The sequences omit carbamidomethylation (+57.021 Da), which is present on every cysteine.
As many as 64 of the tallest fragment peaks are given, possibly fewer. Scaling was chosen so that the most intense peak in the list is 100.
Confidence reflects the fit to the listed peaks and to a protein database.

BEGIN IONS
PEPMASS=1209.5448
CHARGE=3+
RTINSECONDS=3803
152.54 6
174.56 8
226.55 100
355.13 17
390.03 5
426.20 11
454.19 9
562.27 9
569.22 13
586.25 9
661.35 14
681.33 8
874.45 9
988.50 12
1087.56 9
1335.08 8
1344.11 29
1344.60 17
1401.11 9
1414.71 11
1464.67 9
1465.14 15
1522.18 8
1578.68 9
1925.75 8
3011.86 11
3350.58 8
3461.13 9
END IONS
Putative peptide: QGADVDIGANPSAEDQDEGVEDGAAQVNNVVYSHR
Reliability: 90%
Precursor mass error: -0.8 ppm | Cleavages seen: 9 of 34 | Neutral mass: 3625.613 Da
Fragment ions: y4 = 562.27 | y5 = 661.35 | y7 = 874.45 | y8 = 988.50 | y9 = 1087.56 | y13 = 1414.71 | y28²⁺ = 1464.67 | y30²⁺ = 1578.68 | b6 = 586.25 | y25-NH3²⁺ = 1335.08 | b4-NH3 = 355.13 | b5-NH3 = 454.19 | b6-NH3 = 569.22 | b7-H2O = 681.33

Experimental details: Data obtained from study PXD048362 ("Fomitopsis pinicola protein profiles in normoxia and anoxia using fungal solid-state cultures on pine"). This sample is of Fomitopsis pinicola origin. Digestion: trypsin. The mass spectrometer used for acquisition was Orbitrap Exploris 480.